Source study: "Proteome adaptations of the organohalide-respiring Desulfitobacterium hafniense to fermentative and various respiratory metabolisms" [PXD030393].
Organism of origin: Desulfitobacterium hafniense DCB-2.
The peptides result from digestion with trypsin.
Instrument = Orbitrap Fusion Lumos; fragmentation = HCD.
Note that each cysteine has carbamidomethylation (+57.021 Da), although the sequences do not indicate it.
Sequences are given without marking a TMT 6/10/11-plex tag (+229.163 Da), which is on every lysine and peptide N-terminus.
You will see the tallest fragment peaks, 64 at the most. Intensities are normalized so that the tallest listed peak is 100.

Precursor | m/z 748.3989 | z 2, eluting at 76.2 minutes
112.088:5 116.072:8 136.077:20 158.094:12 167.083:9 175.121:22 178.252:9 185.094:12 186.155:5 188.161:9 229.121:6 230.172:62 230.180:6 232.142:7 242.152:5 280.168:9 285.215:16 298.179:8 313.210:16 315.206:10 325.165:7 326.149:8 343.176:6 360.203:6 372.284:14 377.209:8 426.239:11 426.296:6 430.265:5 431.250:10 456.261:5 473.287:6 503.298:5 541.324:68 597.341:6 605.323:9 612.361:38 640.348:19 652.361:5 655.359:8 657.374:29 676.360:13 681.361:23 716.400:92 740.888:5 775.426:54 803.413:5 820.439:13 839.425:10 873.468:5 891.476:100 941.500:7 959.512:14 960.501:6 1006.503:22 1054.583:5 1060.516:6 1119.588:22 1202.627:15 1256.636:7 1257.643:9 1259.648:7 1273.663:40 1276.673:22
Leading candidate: M[Oxidation]LDAYPSLQGR
Assignment confidence: 99%
Modified residues: oxidation on M1
Elemental formula: C62[13C]4H107N16[15N]O20S
Theoretical neutral mass: 1494.7704 Da
Error: +8.6 ppm
Backbone bonds with an ion: 9 of 10
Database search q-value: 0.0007
Protein's organism: Desulfitobacterium hafniense
Cleavage: one end was not made by the enzyme
Order taken from the database: P6-S7
Annotation: [(175.121, "y1"), (232.142, "y2"), (360.203, "y3"), (473.287, "y4"), (657.374, "y6"), (820.439, "y7"), (891.476, "y8"), (1006.503, "y9"), (1119.588, "y10"), (377.209, "b1"), (605.323, "b3"), (676.360, "b4"), (839.425, "b5"), (158.094, "y1-NH3"), (343.176, "y3-NH3"), (456.261, "y4-NH3"), (640.348, "y6-NH3"), (803.413, "y7-NH3"), (873.468, "y8-H2O"), (426.296, "b2-CH4SO"), (541.324, "b3-CH4SO"), (612.361, "b4-CH4SO"), (775.426, "b5-CH4SO"), (959.512, "b7-CH4SO"), (716.400, "p-CH4SO(2+)"), (280.168, "int. PSL-H2O"), (298.179, "int. PSL"), (426.239, "int. PSLQ"), (112.088, "immonium R-NH3"), (136.077, "immonium Y"), (230.172, "cleaved tag")]